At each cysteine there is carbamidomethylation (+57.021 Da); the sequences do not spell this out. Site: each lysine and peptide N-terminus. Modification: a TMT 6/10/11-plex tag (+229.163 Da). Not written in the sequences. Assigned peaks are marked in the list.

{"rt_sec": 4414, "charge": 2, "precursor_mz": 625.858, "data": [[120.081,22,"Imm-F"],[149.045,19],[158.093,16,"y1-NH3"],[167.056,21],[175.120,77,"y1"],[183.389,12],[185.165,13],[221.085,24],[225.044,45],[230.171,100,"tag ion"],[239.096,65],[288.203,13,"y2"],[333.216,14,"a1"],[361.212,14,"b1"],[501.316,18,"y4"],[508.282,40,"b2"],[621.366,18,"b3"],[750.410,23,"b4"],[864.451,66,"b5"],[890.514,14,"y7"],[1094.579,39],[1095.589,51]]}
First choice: MFLENVIR
Confidence: high
Alternatives: none in contention
Formula: C54[13C]4H96N13[15N]O14S
Calculated mass: 1249.7056 Da
Source protein: Histone H4 (si:ch1073-159d7.2, A0A8N7T786)
Protein positions: 61-68
Observed mass: 1249.701 Da
Order taken from the database: none

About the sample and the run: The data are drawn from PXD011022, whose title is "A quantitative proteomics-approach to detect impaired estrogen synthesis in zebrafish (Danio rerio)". Organism: Danio rerio. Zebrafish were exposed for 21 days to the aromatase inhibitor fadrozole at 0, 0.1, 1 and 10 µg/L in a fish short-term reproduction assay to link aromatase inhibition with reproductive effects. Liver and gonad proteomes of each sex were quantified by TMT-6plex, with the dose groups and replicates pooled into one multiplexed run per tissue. Conditions of this sample: material: testis; time: 21 days exposure. Protease for the digest: trypsin. Instrument of acquisition: Q Exactive.